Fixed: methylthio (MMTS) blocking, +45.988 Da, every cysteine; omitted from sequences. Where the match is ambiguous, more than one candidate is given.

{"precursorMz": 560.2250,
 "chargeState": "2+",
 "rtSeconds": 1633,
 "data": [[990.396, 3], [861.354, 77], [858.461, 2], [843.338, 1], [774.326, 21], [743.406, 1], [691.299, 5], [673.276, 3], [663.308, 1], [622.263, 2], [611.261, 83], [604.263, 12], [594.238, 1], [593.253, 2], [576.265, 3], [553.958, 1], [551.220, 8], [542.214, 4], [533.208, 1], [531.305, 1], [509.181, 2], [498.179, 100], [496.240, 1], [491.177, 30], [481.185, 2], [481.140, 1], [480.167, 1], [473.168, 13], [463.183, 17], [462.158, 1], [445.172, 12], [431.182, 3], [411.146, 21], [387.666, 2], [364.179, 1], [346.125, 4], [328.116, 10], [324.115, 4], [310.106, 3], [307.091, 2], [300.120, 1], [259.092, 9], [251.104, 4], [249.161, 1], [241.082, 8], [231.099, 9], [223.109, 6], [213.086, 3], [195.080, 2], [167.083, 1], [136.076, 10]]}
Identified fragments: 498.179 -> y4 | 611.261 -> y5 | 861.354 -> y7 | 491.177 -> b4-H2O | 411.146 -> y3 | 774.326 -> y6 | 604.263 -> b5-H2O | 328.116 -> b3-H2O | 136.076 -> imm(Y) | 259.092 -> b2 | 231.099 -> a2 | 551.220 -> prec-H2O²⁺ | 241.082 -> b2-H2O | 223.109 -> int SY-CO | 691.299 -> b6-H2O | 346.125 -> b3 | 324.115 -> y2 | 251.104 -> int SY | 431.182 -> y7²⁺ | 990.396 -> y8 | 387.666 -> y6²⁺ | 622.263 -> b5 | 509.181 -> b4 | 593.253 -> y5-H2O | 307.091 -> y2-NH3 | 481.185 -> a4 | 594.238 -> y5-NH3 | 843.338 -> y7-H2O | 480.167 -> y4-H2O | 364.179 -> int SYL
Hits:
#1 EESYLSSCR: almost certain, 99%
Modified residues: only the fixed ones | Molecular formula: C44H70N12O18S2 | Monoisotopic mass: 1118.4372 Da | Cleavages seen: 7 of 8 | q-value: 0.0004 | Source protein: Dynein, putative (Tb11.01.5910, Q382A7) | Position in protein: 104-112 | Taxon: Trypanosoma brucei | Observed mass: 1118.435 Da

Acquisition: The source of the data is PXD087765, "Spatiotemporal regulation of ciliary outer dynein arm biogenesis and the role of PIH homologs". Derived from Trypanosoma brucei. Conditions of this sample: genotype: PIH1D1 RNAi knockdown. Proteolysis: trypsin. MS/MS acquired on TripleTOF 5600.